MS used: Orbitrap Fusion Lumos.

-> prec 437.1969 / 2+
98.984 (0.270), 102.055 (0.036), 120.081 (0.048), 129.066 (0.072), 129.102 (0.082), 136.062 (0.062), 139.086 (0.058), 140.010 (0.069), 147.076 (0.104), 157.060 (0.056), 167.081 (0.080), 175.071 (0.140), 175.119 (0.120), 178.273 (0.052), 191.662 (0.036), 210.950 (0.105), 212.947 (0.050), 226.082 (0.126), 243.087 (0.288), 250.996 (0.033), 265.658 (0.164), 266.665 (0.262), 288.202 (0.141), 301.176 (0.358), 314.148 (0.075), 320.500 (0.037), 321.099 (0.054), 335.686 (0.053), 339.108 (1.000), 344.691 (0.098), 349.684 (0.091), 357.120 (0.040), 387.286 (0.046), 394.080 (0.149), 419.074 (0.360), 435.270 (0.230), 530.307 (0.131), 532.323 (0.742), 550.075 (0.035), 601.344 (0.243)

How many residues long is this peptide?
Residues: 7.

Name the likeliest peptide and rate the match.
{"SSS(+79.97)PFLR": "99%"}

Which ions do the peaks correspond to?
120.081 imm(F), 147.076 a2, 157.060 b2-H2O, 175.071 b2, 175.119 y1, 266.665 y4^2+, 288.202 y2, 301.176 y5-H3PO4^2+, 344.691 y6-H3PO4^2+, 435.270 y3, 532.323 y4, 601.344 y5-H3PO4

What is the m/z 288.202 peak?
The peak at m/z 288.202 belongs to y2, i.e. the last 2 residues (LR), charge 1+.

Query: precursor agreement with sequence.
Using the theoretical m/z of 437.1969, one obtains an error of -0.1 ppm.

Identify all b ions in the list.
b2.

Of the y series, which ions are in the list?
y1, y2, y3 and y4.